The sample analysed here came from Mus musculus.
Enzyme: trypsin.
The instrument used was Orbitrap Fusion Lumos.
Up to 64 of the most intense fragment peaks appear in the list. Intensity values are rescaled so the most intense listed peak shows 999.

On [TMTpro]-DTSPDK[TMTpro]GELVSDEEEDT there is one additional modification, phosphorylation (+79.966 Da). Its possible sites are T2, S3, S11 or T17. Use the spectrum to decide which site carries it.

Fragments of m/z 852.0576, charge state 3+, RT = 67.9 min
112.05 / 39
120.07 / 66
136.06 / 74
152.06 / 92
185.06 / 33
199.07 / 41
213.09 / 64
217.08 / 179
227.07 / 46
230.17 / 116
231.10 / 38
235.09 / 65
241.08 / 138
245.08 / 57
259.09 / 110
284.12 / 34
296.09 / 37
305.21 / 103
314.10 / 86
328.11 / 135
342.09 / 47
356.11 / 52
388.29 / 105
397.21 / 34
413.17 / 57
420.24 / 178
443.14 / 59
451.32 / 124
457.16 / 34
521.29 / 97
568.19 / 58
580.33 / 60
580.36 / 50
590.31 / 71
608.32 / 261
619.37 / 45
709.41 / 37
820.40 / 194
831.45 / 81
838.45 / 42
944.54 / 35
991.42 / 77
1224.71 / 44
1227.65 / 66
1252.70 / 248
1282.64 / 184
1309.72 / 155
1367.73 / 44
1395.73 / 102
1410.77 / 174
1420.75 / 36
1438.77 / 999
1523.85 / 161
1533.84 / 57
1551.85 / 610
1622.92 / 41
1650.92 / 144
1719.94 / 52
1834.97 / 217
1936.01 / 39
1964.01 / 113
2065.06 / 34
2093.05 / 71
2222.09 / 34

Position of the modification: S11. Written out: [TMTpro]-DTSPDK[TMTpro]GELVS[Phospho]DEEEDT. What is seen for y1 at 120.07 and y2 at 235.09 fits S11 and does not fit T17. Take b3 at 608.32, b8 at 1438.77 and b9 at 1551.85: this evidence fits S11 and not S3. Checked against b3 at 608.32, b8 at 1438.77 and b9 at 1551.85: S11 fits, no fit for T2.

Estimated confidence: very high, 99%
Peaks accounted for:
  120.07 y1
  213.09 PD internal
  217.08 y2-H2O
  227.07 DE-H2O internal
  231.10 EE-CO internal
  235.09 y2
  241.08 EE-H2O internal
  245.08 DE internal
  259.09 EE internal
  305.21 intact tag
  420.24 b1
  521.29 b2
  580.33 a3
  590.31 b3-H2O
  608.32 b3
  619.37 K[TMTpro]GE internal
  820.40 b5
  831.45 PDK[TMTpro]GE internal
  944.54 PDK[TMTpro]GEL internal
  1224.71 a6
  1252.70 b6
  1309.72 b7
  1410.77 a8
  1420.75 b8-H2O
  1438.77 b8
  1523.85 a9
  1533.84 b9-H2O
  1551.85 b9
  1622.92 a10
  1650.92 b10
  1719.94 b11-H3PO4
  1834.97 b12-H3PO4
  1964.01 b13-H3PO4
  2093.05 b14-H3PO4
  2222.09 b15-H3PO4